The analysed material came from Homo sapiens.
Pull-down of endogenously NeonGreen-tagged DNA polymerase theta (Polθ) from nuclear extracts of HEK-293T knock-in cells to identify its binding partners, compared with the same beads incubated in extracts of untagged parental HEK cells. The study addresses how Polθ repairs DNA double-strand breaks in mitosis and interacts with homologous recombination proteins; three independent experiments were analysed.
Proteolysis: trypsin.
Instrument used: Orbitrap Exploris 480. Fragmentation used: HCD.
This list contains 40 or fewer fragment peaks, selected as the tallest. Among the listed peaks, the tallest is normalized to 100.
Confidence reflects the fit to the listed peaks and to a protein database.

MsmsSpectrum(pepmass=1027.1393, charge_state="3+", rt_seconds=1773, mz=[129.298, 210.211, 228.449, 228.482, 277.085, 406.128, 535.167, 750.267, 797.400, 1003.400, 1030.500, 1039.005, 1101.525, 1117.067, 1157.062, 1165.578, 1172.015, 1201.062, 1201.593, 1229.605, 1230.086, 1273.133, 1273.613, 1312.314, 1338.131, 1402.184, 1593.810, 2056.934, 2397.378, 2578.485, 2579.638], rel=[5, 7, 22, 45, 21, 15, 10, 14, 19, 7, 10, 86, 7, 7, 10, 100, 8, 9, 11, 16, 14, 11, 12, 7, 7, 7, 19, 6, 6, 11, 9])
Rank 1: M[Oxidation]EEESGAPGVPSGNGAPGPKGEGERPAQNEK
ID confidence: 0.90
Mods: oxidation on M1
Calculated monoisotopic mass: 3078.3949 Da
Precursor error: +0.4 ppm
Intensity explained: 65%
Bond coverage: 8 of 30
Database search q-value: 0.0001
Observed mass: 3078.396 Da
Order not fixed by the main ion series: M1-E2, G6-A7, G9-V10, P11-A16, P17-K31
Fragment annotation: y15 (1593.810) | y15^2 (797.400) | y21^2 (1039.005) | y23^2 (1117.067) | y24^2 (1165.578) | y26^2 (1229.605) | y27^2 (1273.133) | y29^2 (1402.184) | b2 (277.085) | b3 (406.128) | b4 (535.167) | b7 (750.267) | b10 (1003.400) | y21-NH3^2 (1030.500) | y24-NH3^2 (1157.062)